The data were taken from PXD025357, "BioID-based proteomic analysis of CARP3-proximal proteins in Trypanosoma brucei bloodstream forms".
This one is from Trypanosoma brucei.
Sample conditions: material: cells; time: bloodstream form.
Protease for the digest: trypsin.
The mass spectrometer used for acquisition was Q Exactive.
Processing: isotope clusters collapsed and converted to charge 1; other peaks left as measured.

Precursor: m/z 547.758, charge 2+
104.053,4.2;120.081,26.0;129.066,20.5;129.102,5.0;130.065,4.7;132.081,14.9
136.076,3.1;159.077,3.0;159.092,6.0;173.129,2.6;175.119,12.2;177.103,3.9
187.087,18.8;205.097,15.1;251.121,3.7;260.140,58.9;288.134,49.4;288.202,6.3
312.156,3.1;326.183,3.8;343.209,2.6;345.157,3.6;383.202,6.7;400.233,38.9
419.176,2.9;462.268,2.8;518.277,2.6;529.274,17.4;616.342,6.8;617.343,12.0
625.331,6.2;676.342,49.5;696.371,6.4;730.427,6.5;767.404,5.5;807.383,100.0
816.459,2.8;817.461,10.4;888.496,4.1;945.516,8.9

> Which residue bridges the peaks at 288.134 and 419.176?
The two peaks differ by 131.042; this matches methionine (M), residue mass 131.040.

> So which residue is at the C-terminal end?
Arginine, written R.

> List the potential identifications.
1) TWMFEGPAR (0.99)

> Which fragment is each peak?
807.383 [y7], 260.140 [a2], 676.342 [y6], 288.134 [b2], 400.233 [y4], 120.081 [F immonium], 529.274 [y5], 175.119 [y1], 383.202 [y4-NH3], 159.092 [W immonium], 104.053 [M immonium], 326.183 [y3-NH3], 419.176 [b3], 343.209 [y3]

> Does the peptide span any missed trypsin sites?
Count: 0.

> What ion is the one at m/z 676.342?
The peak at m/z 676.342 comes from y6, that is, the last 6 residues (FEGPAR), charge 1+.

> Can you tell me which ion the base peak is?
mz=807.383; ion=y7; description=the last 7 residues (MFEGPAR), charge 1+